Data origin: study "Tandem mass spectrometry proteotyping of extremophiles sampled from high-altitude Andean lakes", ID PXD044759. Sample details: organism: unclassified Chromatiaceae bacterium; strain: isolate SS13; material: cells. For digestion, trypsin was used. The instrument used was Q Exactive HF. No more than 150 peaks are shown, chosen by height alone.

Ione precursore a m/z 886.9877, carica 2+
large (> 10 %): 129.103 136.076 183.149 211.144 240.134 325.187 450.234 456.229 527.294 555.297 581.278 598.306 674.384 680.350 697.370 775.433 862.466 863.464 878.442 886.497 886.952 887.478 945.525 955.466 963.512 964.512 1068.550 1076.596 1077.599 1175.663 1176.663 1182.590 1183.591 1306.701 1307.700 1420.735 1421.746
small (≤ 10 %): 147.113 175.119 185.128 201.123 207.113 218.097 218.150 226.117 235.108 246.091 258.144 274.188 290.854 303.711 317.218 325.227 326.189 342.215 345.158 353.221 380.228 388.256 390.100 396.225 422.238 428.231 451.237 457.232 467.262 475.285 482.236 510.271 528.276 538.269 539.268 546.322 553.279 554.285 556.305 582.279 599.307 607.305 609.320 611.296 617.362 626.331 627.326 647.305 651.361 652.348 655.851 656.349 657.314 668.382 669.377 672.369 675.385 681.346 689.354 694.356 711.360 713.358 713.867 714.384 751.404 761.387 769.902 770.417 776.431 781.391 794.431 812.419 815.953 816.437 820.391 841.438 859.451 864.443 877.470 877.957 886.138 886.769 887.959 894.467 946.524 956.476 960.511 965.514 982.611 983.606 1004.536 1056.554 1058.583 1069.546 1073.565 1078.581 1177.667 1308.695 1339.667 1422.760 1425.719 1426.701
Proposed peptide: AAPLNMVITSTGAASAVAK (prob. 0.70) / AAPLNMVLTSTGAASAVAK (prob. 0.20)
I/L variants: identical fragment masses.
Explained peaks (best match): y1 147.113; y2 218.150; y3 317.218; y4 388.256; y5 475.285; y6 546.322; y7 617.362; y8 674.384; y9 775.433; y10 862.466; y11 963.512; y12 1076.596; y13 1175.663; y14 1306.701; y15 1420.735; y17^2+ 815.953; b3 240.134; b4 353.221; b5 467.262; b6 598.306; b7 697.370; y1-H2O 129.103; y2-NH3 201.123; y12-H2O 1058.583; b5-NH3 450.234; b6-NH3 581.278; b7-NH3 680.350; a7 669.377; int. PL-CO 183.149; int. PL 211.144; int. NM-CO 218.097; int. NM 246.091; int. SAV 258.144; int. PLN 325.187; int. NMV 345.158; int. APLN 396.225; int. PLNM 456.229; int. PLNMV 555.297; int. PLNMVI 668.382; int. PLN iso1 326.189; b5-NH3 iso1 451.237; int. PLNM iso1 457.232; int. PLNMV iso1 556.305; b6-NH3 iso1 582.279; b6 iso1 599.307; y8 iso1 675.385; y9 iso1 776.431; y10 iso1 863.464; y11 iso1 964.512; y11 iso2 965.514; y12 iso1 1077.599; y13 iso1 1176.663; y13 iso2 1177.667; y14 iso1 1307.700; y14 iso2 1308.695; y15 iso1 1421.746; y15 iso2 1422.760